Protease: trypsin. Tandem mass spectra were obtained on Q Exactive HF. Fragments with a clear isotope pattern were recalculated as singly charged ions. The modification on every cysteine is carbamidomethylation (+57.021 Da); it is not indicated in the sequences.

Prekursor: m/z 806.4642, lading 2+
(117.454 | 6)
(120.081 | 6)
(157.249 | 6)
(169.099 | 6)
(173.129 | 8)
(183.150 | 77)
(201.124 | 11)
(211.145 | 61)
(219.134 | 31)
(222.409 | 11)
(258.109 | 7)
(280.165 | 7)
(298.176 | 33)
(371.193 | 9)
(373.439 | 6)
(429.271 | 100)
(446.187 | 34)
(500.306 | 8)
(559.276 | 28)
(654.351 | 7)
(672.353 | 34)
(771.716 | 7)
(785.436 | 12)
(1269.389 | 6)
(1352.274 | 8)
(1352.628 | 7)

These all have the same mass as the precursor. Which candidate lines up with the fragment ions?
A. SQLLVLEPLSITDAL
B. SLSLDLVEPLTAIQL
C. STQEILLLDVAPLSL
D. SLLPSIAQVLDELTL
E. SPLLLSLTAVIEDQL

(C)
Matched b and y ions stand at 0 for A, 1 for B, 7 for C, 1 for D and 1 for E.

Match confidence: almost certain, 99%
Marked peaks: AP internal = 169.099, PL-CO internal = 183.150, y2-H2O = 201.124, PL internal = 211.145, y2 = 219.134, QE internal = 258.109, PLS-H2O internal = 280.165, PLS internal = 298.176, QEI internal = 371.193, y4 = 429.271, b4 = 446.187, y5 = 500.306, b5 = 559.276, b6-H2O = 654.351, b6 = 672.353, b7 = 785.436